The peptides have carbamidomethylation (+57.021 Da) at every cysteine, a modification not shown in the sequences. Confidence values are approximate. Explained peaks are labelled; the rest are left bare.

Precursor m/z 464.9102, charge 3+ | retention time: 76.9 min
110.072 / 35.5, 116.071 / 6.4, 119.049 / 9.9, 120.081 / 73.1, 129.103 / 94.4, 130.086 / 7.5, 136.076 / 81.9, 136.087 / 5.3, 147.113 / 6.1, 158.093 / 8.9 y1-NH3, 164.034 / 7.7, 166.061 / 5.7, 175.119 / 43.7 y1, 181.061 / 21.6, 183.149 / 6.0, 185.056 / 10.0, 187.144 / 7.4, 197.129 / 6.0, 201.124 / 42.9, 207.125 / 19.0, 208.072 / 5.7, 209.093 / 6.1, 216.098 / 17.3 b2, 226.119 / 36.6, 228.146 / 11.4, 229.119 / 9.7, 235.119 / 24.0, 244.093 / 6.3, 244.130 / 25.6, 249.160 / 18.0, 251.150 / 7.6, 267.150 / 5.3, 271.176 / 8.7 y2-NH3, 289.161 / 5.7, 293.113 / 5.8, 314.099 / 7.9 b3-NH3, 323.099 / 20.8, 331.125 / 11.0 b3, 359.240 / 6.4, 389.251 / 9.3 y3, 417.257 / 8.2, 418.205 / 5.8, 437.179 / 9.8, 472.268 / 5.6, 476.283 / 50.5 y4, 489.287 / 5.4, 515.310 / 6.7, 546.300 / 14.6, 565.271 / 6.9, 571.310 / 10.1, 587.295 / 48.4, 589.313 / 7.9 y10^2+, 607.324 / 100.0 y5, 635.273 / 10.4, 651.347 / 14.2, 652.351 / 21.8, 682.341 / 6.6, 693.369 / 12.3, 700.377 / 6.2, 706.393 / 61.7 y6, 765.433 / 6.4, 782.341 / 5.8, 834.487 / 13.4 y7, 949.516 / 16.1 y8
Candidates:
1. SQDLDKVMSTLR: 99%
Molecular formula: C57H101N17O21S
Precursor error: +0.6 ppm
Backbone bonds with an ion: 9 of 11
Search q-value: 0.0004
Observed mass: 1391.709 Da
Residues whose order the peaks leave open: S1-Q2, T10-L11

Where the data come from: Species sampled: Mus musculus. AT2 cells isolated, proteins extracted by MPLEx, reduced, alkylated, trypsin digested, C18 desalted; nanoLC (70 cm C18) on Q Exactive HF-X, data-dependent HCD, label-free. Sample conditions: strain: C57BL/6J; material: isolated lung alveolar type 2 cells; genotype: wild type (WT/CreERT). Enzymatic digestion was performed using trypsin. Fragmentation: HCD.